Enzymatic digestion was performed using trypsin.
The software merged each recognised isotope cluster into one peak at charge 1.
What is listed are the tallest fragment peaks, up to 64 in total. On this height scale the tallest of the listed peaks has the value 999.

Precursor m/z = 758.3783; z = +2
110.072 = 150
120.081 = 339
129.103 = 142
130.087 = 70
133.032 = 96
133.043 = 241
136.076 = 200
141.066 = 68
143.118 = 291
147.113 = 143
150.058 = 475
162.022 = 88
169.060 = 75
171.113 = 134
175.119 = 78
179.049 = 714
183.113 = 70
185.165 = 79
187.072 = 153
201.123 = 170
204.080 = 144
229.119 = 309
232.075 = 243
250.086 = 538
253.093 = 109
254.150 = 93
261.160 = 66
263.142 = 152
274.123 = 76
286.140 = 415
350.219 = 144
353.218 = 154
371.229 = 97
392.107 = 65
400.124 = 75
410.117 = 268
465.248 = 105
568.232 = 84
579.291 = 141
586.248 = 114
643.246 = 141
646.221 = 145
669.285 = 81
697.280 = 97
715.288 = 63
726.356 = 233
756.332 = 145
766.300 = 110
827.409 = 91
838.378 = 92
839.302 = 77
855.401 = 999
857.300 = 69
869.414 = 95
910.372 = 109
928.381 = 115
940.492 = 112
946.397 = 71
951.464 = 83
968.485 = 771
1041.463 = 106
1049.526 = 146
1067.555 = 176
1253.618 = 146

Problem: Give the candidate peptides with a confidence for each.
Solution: {"VIHDNFEIVEGLM": "99%"}

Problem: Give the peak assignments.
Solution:
y_1: 150.058
y_2: 263.142
b_3: 350.219
b_4: 465.248
b_5: 579.291
b_6: 726.356
b_7: 855.401
b_8: 968.485
b_9: 1067.555
b_11: 1253.618
b_7-NH3: 838.378
b_8-NH3: 951.464
a_2: 185.165
a_7: 827.409
a_8: 940.492
int(VEG): 286.140
imm H: 110.072
imm F: 120.081

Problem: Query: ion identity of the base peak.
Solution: That peak, m/z 855.401, is b_7: the first 7 residues (VIHDNFE), charge 1+.